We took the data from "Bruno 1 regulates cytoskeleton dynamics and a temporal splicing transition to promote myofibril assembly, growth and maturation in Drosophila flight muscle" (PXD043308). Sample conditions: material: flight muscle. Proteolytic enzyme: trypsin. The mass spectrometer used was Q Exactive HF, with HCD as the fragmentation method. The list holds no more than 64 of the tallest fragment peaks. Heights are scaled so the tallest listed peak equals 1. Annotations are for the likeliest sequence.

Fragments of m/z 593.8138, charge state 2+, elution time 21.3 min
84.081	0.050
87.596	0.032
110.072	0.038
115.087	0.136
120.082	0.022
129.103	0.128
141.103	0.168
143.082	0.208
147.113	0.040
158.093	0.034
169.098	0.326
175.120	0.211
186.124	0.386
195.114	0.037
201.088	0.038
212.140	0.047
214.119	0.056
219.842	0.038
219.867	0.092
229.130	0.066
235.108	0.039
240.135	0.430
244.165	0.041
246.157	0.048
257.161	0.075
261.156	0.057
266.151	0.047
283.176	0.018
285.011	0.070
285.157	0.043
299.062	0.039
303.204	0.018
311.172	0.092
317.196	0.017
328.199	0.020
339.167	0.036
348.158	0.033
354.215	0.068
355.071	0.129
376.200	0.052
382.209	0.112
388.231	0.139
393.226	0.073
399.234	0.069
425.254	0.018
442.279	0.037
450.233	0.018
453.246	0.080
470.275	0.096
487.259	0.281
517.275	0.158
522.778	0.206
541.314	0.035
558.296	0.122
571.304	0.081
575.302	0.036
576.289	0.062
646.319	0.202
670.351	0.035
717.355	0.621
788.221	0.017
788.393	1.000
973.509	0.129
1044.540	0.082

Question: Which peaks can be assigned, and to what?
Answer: a2 115.087 | b2 143.082 | y1-17 158.093 | y1 175.120 | a3 186.124 | int AE 201.088 | b3 214.119 | y2-17 229.130 | y2 246.157 | int AK[+57.0215] 257.161 | y3 317.196 | int AAK[+57.0215] 328.199 | b4-17 382.209 | y4 388.231 | b4 399.234 | a5 442.279 | b5-17 453.246 | b5 470.275 | y9^2 487.259 | y5 517.275 | y10^2 522.778 | b6 541.314 | y11^2 558.296 | y6 646.319 | b7 670.351 | y7 717.355 | y8 788.393 | y9 973.509 | y10 1044.540

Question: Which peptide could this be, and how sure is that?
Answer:
#1 AAAK[+57.0215]AAEEAAAR [high]

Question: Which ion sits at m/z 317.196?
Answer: The peak at m/z 317.196 is the ion y3, which here means the last 3 residues (AAR), charge 1+.

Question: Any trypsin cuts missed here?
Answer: No missed sites.